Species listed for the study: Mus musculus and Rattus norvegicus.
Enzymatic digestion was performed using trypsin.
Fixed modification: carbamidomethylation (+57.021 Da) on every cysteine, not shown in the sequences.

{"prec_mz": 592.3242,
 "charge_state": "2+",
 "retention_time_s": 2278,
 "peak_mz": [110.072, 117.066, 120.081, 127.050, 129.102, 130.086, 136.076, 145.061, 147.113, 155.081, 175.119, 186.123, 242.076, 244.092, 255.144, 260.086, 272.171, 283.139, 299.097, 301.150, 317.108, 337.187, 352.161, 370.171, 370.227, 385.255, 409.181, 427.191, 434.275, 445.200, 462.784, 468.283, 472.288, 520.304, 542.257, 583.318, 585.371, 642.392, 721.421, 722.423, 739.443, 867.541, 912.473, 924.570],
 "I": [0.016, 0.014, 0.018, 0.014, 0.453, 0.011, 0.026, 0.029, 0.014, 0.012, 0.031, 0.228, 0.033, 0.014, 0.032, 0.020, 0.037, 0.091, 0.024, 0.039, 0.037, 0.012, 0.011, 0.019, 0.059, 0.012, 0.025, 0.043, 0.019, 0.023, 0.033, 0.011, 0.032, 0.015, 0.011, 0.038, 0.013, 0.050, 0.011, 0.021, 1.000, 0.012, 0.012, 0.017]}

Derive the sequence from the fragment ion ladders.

The neutral mass of the precursor (m/z 592.3242, 2+) is 1182.634 Da.

Take water plus a proton (19.018) as the start and read the y series from the C-terminus:
y1 175.119: +156.101 = R
y2 272.171: +97.052 = P
y3 385.255: +113.084 = L/I
y4 472.288: +87.033 = S
y5 585.371: +113.083 = L/I
y6 642.392: +57.021 = G
y7 739.443: +97.051 = P
y8 867.541: +128.098 = K
y9 924.570: +57.029 = G
What is left from the last y ion to MH+: 259.07 = residues left unassigned

With a proton (1.007) as the starting point, the b ladder from the N-terminus reads:
b2 145.061: +144.054 = a gap consistent with G + S
b3 260.086: +115.025 = D
b4 317.108: +57.022 = G
b5 445.200: +128.092 = K
b6 542.257: +97.057 = P
b ion 912.473: +370.216 = residues left unassigned
From the final b ion to the whole peptide (MH+ minus water): 253.16 = a gap consistent with P + R

What the steps support is [144.054 Da]DGKPGLSLPR; they leave the rest open. L is written for L/I.

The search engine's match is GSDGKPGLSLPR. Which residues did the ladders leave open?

The gap of 144.054 is GS, calculated 144.053.
Whole peptide: calculated 1182.636 Da, measured 1182.634.

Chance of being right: 99%
Ions assigned: y1 = 175.119, y2 = 272.171, y3 = 385.255, y4 = 472.288, y5 = 585.371, y6 = 642.392, y7 = 739.443, y7(2+) = 370.227, y8 = 867.541, y8(2+) = 434.275, y9 = 924.570, y9(2+) = 462.784, b2 = 145.061, b3 = 260.086, b4 = 317.108, b5 = 445.200, b6 = 542.257, b10 = 912.473, y2-NH3 = 255.144, y7-NH3 = 722.423, b2-H2O = 127.050, b3-H2O = 242.076, b4-H2O = 299.097, b5-H2O = 427.191, a2 = 117.066, p-H2O(2+) = 583.318, internal-PG = 155.081, internal-GK = 186.123, internal-DGK = 301.150, internal-PGLSL = 468.283